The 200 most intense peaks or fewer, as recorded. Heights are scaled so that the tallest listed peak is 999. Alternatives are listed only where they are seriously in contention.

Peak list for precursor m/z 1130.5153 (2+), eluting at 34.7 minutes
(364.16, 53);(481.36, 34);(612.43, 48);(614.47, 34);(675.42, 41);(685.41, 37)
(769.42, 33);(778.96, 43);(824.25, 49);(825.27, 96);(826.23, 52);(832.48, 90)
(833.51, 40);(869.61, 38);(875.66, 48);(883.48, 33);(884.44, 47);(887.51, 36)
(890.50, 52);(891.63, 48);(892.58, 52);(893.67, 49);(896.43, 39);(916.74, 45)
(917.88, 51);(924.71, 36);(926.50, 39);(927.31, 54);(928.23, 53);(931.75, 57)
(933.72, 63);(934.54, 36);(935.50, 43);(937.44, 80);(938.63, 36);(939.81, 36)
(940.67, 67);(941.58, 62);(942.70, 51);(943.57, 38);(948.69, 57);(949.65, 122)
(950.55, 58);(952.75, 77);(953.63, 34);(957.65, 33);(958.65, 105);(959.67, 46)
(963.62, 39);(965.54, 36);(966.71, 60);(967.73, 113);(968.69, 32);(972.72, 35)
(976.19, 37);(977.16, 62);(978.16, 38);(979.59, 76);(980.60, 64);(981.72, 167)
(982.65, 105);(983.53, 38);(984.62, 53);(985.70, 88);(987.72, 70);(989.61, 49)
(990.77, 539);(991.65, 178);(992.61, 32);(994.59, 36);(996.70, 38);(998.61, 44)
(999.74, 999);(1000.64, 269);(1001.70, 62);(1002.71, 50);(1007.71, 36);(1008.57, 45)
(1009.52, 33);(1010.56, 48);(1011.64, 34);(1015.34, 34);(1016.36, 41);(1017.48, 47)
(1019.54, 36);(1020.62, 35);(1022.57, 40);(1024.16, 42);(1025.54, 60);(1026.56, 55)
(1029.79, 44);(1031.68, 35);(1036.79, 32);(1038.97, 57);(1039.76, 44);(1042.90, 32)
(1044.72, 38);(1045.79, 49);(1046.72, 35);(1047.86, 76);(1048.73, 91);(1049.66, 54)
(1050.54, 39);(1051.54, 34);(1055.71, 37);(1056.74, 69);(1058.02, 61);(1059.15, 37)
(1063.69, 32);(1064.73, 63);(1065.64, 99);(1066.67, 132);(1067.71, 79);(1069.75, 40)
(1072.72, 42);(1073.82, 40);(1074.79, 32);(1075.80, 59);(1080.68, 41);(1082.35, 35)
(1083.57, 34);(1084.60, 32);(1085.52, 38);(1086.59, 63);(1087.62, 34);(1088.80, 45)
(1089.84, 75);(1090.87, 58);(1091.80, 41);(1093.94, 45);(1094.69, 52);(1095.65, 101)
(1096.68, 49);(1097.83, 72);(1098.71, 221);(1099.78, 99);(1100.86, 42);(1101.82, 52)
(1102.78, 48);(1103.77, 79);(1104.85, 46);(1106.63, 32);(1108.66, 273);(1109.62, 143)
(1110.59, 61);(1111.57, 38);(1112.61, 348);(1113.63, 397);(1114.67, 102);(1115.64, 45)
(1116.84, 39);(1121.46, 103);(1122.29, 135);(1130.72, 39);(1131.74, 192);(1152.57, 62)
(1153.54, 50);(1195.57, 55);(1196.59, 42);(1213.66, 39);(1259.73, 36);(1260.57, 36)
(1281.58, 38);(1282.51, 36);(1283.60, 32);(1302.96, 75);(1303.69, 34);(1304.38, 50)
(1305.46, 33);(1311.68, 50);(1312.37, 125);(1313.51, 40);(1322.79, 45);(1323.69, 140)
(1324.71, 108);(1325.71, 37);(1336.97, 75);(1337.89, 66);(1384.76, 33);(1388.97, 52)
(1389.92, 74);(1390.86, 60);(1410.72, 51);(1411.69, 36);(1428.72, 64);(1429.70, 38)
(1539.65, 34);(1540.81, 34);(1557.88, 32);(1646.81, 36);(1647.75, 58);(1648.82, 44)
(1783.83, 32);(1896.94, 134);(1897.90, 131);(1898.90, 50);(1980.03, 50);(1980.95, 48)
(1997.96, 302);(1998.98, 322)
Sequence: LVDASKAM[+15.9949]FESQSEDELTPF (prob. 99%)
PTMs: oxidation on M8
Precursor error: -4.1 ppm
Intensity explained: 30%
Bonds covered: 10 of 19
Protein: X-ray repair cross-complementing protein 6 (XRCC6, P12956)
Organism: Homo sapiens
Precursor neutral mass: 2259.016 Da
Residues the ladder does not order: L1-K6, S13-E16, P19-F20
Matched peaks:
364.16 → y3 +TPF
937.44 → y8
1065.64 → y9 +Q
1152.57 → y10 +S
1281.58 → y11 +E
1428.72 → y12 +F
1646.81 → y14 +AM[+15.9949]
614.47 → b6
685.41 → b7 +A
832.48 → b8 +M[+15.9949]
979.59 → b9 +F
1108.66 → b10 +E
1195.57 → b11 +S
1323.69 → b12 +Q
1783.83 → b16
1896.94 → b17 +L
1997.96 → b18 +T
999.74 → b18²⁺
1980.03 → b18-H2O
990.77 → b18-H2O²⁺
1121.46 → precursor-H2O²⁺
833.51 → b8+i
938.63 → y8+i
1109.62 → b10+i
1153.54 → y10+i
1196.59 → b11+i
1282.51 → y11+i
1324.71 → b12+i
1429.70 → y12+i
1897.90 → b17+i
1998.98 → b18+i

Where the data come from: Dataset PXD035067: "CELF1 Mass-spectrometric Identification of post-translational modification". The sample derives from Homo sapiens. Experimental condition: strain: MCF-10A; material: cells, GFP-CELF1 immunoprecipitate gel band; genotype: overexpression of GFP-tagged wild-type CELF1; extract: chymotrypsin digest. enzyme=chymotrypsin. The mass spectrometer used was Orbitrap Fusion Lumos, with CID as the fragmentation method. Expect fragment mass errors of up to 0.5 m/z.